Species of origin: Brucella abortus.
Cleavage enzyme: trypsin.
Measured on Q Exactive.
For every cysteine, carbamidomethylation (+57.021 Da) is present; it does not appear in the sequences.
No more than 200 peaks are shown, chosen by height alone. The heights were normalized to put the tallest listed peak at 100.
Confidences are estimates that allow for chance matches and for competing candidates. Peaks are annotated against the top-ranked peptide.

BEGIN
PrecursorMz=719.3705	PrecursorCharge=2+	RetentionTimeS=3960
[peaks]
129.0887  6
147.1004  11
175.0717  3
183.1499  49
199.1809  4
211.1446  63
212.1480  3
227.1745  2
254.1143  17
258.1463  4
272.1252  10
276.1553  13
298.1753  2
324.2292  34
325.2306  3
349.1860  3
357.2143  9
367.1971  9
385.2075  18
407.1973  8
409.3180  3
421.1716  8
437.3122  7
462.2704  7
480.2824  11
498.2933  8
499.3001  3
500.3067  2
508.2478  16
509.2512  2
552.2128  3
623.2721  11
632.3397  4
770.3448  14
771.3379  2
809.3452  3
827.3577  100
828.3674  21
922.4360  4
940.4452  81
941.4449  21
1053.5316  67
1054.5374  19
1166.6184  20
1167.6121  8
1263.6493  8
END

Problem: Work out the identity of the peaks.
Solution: 827.36 is y7 | 940.45 is y8 | 1053.53 is y9 | 211.14 is internal PL | 183.15 is internal PL-CO | 324.23 is internal PLL | 828.37 is y7 isotope | 941.44 is y8 isotope | 1166.62 is y10 | 1054.54 is y9 isotope | 385.21 is b4 | 254.11 is b3-H2O | 508.25 is y4 | 770.34 is y6 | 276.16 is y2 | 623.27 is y5 | 480.28 is b5-H2O | 272.13 is b3 | 367.20 is b4-H2O | 357.21 is a4 | 1167.61 is y10 isotope | 498.29 is b5 | 407.20 is y3 | 1263.65 is y11 | 421.17 is internal GFDT | 437.31 is internal PLLL | 258.15 is y2-H2O | 632.34 is y11++ | 922.44 is y8-H2O | 199.18 is internal LL-CO | 212.15 is internal PL isotope | 499.30 is b5 isotope | 175.07 is b2 | 809.35 is y7-H2O | 325.23 is internal PLL isotope | 227.17 is internal LL | 298.18 is internal SPL | 509.25 is y4 isotope

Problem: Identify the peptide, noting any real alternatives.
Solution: SSPLLLGFDTMEK
P(correct): 99%

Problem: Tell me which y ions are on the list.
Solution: y2, y3, y4, y5, y6, y7, y8, y9, y10 and y11.

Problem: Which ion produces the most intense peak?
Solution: m/z 827.3577 is assigned as y7, that is, the last 7 residues (GFDTMEK), charge 1+.